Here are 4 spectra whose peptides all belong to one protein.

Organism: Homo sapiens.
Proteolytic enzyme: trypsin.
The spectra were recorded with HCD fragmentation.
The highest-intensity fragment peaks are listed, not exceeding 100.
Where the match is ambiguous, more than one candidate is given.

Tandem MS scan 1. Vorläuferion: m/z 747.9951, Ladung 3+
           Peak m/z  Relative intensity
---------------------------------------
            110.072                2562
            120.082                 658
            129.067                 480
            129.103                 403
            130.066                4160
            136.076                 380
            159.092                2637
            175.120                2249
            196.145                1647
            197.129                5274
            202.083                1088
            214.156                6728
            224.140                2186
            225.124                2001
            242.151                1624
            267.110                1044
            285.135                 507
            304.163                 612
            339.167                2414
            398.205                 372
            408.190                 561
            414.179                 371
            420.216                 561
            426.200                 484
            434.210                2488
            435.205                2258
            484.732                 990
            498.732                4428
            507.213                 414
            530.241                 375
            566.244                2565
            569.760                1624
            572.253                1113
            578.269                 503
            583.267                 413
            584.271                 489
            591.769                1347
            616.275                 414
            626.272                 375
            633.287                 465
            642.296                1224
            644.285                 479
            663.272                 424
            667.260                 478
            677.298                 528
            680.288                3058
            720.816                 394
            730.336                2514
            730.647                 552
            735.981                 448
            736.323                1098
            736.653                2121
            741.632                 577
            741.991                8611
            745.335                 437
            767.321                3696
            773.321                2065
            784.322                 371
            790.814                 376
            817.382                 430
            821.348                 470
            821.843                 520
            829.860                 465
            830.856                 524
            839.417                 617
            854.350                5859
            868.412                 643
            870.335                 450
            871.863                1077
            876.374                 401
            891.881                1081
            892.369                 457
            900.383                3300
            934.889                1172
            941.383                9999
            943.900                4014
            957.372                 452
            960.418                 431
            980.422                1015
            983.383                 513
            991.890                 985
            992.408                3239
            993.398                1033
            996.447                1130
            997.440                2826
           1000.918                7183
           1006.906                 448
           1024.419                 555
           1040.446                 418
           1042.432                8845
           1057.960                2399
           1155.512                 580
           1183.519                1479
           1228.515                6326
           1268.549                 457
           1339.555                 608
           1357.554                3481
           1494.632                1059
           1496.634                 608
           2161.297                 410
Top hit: QLNSGTFHEWTSSSNMMER - 0.99
Interpreted peaks: 110.07 [imm. H], 120.08 [imm. F], 159.09 [imm. W], 175.12 [y1], 202.08 [NS internal], 214.16 [a2], 224.14 [b2-H2O], 225.12 [b2-NH3], 242.15 [b2], 267.11 [HE internal], 285.14 [FH internal], 304.16 [y2], 339.17 [b3-NH3], 414.18 [FHE internal], 426.20 [b4-NH3], 434.21 [b8-H2O^2], 435.21 [y3], 498.73 [b9-H2O^2], 566.24 [y4], 584.27 [b6-NH3], 591.77 [b10-H2O^2], 642.30 [b11-H2O^2], 680.29 [y5], 741.99 [parent-H2O^3], 767.32 [y6], 821.35 [y13^2], 821.84 [y13^2 13C], 829.86 [b15-H2O^2], 854.35 [y7], 871.86 [y14^2], 900.38 [y15^2], 934.89 [y16-H2O^2], 941.38 [y8], 943.90 [y16^2], 992.41 [y17-NH3^2], 996.45 [b9-H2O], 997.44 [b9-NH3], 1000.92 [y17^2], 1024.42 [y9-H2O], 1042.43 [y9], 1183.52 [b10-NH3], 1228.52 [y10], 1339.56 [y11-H2O], 1357.55 [y11]

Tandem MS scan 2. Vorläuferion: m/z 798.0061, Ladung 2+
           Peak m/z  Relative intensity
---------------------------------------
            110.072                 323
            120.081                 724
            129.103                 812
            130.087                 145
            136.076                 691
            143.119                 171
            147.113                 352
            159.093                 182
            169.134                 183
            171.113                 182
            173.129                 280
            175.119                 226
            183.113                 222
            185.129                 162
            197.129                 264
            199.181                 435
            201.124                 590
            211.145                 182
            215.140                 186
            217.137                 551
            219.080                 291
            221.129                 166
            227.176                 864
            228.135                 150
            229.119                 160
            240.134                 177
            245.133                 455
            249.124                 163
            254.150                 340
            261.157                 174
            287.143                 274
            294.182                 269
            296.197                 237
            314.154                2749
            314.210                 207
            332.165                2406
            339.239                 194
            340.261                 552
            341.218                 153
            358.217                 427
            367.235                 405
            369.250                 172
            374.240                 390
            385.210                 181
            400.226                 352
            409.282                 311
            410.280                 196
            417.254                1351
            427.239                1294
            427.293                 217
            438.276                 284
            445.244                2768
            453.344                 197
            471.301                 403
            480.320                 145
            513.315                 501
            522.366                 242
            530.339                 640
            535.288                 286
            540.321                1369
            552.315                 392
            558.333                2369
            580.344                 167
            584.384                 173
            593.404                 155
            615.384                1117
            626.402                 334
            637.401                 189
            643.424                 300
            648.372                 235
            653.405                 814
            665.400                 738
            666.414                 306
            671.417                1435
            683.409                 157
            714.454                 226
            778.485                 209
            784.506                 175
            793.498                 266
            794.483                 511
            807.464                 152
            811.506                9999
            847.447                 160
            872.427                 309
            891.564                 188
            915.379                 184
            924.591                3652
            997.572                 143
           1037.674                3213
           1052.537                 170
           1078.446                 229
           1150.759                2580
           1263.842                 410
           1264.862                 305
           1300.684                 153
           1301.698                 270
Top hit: LSMIILLPVGIANLK - 0.99
Interpreted peaks: 129.10 [y1-H2O], 130.09 [y1-NH3], 143.12 [GI-CO internal], 147.11 [y1], 169.13 [PV-CO internal], 171.11 [GI internal], 173.13 [a2], 183.11 [b2-H2O], 185.13 [IA internal], 197.13 [PV internal], 199.18 [II-CO internal], 201.12 [b2], 211.15 [LP internal], 217.14 [MI-CO internal], 219.08 [SM internal], 227.18 [II internal], 228.14 [NL internal], 245.13 [MI internal], 254.15 [PVG internal], 314.15 [b3-H2O], 332.17 [b3], 340.26 [IIL internal], 341.22 [VGIA internal], 358.22 [MII internal], 367.24 [LPVG internal], 374.24 [y3], 427.24 [b4-H2O], 453.34 [IILL internal], 471.30 [MIIL internal], 530.34 [a5], 540.32 [b5-H2O], 552.32 [PVGIAN internal], 558.33 [b5], 615.38 [y6], 643.42 [a6], 653.41 [b6-H2O], 671.42 [b6], 714.45 [y7], 784.51 [b7], 794.48 [y8-NH3], 811.51 [y8], 924.59 [y9], 1037.67 [y10], 1150.76 [y11], 1263.84 [y12]

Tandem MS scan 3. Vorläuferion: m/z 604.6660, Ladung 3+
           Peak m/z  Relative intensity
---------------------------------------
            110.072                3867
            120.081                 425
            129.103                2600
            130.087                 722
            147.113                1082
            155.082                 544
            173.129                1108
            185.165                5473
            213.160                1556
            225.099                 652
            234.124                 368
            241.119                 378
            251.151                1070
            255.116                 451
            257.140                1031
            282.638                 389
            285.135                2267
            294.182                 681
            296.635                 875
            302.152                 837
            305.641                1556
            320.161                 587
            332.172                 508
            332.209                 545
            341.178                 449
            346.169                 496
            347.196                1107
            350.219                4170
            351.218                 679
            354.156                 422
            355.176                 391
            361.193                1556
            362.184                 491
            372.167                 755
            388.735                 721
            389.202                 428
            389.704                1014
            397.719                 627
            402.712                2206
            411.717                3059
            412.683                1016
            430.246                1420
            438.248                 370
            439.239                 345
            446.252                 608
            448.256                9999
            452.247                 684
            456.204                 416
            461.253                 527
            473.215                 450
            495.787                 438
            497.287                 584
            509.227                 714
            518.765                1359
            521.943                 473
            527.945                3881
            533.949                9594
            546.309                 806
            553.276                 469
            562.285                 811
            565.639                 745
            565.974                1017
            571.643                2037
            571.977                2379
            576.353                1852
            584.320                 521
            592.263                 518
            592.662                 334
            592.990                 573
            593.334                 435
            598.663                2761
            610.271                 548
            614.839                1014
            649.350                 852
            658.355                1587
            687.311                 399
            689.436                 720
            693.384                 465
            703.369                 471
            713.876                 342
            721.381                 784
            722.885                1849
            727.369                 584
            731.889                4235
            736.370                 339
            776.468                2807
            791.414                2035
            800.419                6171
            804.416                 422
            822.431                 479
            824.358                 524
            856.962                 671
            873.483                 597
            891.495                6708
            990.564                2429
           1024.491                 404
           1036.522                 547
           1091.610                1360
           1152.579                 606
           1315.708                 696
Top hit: VLHFSHTVDSLKPGFK - 0.99
Interpreted peaks: 110.07 [imm. H], 120.08 [imm. F], 129.10 [y1-H2O], 130.09 [y1-NH3], 147.11 [y1], 155.08 [PG internal], 185.17 [a2], 213.16 [b2], 225.10 [SH internal], 251.15 [LH internal], 257.14 [HF-CO internal], 285.14 [HF internal], 294.18 [y2], 302.15 [PGF internal], 332.21 [b3-H2O], 350.22 [b3], 354.16 [HFS-H2O internal], 361.19 [b6^2], 372.17 [HFS internal], 388.74 [y7^2], 402.71 [b7-H2O^2], 411.72 [b7^2], 430.25 [y4-H2O], 446.25 [y8^2], 448.26 [y4], 452.25 [b8-H2O^2], 461.25 [b8^2], 473.22 [FSHT internal], 495.79 [y9^2], 497.29 [b4], 509.23 [HFSH internal], 518.77 [b9^2], 533.95 [y14^3], 546.31 [y10^2], 553.28 [b10-H2O^2], 562.29 [b10^2], 571.64 [y15^3], 571.98 [y15^3 13C], 576.35 [y5], 584.32 [b5], 598.66 [parent-H2O^3], 614.84 [y11^2], 649.35 [y12-H2O^2], 658.36 [y12^2], 689.44 [y6], 693.38 [a6], 703.37 [b6-H2O], 721.38 [b6], 722.89 [b13-NH3^2], 731.89 [y13^2], 776.47 [y7], 791.41 [y14-H2O^2], 800.42 [y14^2], 804.42 [b7-H2O], 822.43 [b7], 856.96 [y15^2], 873.48 [y8-H2O], 891.50 [y8], 990.56 [y9], 1036.52 [b9], 1091.61 [y10], 1315.71 [y12]

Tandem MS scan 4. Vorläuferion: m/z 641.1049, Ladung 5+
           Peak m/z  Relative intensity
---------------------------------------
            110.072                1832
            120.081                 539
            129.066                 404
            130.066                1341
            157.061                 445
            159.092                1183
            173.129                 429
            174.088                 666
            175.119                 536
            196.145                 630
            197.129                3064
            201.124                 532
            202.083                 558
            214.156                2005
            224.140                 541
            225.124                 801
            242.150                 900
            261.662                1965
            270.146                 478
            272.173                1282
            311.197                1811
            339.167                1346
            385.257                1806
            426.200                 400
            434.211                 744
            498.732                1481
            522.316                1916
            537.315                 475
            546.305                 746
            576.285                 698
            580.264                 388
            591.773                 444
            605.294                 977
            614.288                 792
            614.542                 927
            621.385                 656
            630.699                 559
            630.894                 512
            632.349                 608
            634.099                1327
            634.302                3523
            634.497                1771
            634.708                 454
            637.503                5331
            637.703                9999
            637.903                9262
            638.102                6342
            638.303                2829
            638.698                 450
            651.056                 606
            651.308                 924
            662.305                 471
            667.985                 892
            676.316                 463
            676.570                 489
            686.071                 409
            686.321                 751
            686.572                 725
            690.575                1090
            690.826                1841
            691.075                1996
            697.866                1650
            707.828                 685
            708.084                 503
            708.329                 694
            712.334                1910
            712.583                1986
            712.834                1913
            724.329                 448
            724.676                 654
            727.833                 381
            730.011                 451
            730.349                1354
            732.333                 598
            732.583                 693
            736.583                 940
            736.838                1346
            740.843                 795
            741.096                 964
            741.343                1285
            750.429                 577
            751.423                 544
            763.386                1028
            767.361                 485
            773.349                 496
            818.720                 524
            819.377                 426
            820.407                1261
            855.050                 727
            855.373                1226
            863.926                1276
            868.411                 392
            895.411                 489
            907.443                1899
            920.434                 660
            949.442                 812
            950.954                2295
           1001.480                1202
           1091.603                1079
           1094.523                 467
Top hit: QLNSGTFHEWTSSSNMMEREVEVHLPR - 0.99
Interpreted peaks: 110.07 [imm. H], 120.08 [imm. F], 159.09 [imm. W], 174.09 [NS-CO internal], 175.12 [y1], 202.08 [NS internal], 214.16 [a2], 224.14 [b2-H2O], 225.12 [b2-NH3], 242.15 [b2], 261.66 [y4^2], 272.17 [y2], 311.20 [y5^2], 339.17 [b3-NH3], 385.26 [y3], 426.20 [b4-NH3], 434.21 [b8-H2O^2], 498.73 [b9-H2O^2], 522.32 [y4], 576.29 [y14^3], 591.77 [b10-H2O^2], 605.29 [y15^3], 621.39 [y5], 632.35 [y10^2], 634.30 [y16^3], 637.50 [parent-H2O^5], 637.70 [parent-NH3^5], 637.90 [parent-NH3^5 13C], 638.10 [parent-NH3^5 13C2], 638.30 [parent-NH3^5 13C3], 651.31 [b11^2], 667.99 [y17^3], 697.87 [y11^2], 730.01 [y18^3], 730.35 [b7-H2O], 750.43 [y6], 763.39 [y12^2], 818.72 [y20^3], 820.41 [y13^2], 863.93 [y14^2], 907.44 [y15^2], 920.43 [y23^3], 949.44 [y24^3], 950.95 [y16^2], 1001.48 [y17^2], 1094.52 [y18^2]

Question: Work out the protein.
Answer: Serpin B11 (SERPINB11, Q96P15).

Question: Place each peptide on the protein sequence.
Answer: VLHFSHTVDSLKPGFK (57-72), LSMIILLPVGIANLK (243-257), QLNSGTFHEWTSSSNMMER (262-280), QLNSGTFHEWTSSSNMMEREVEVHLPR (262-288).

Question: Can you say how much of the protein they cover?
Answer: 58 of 392 residues, which is 15%.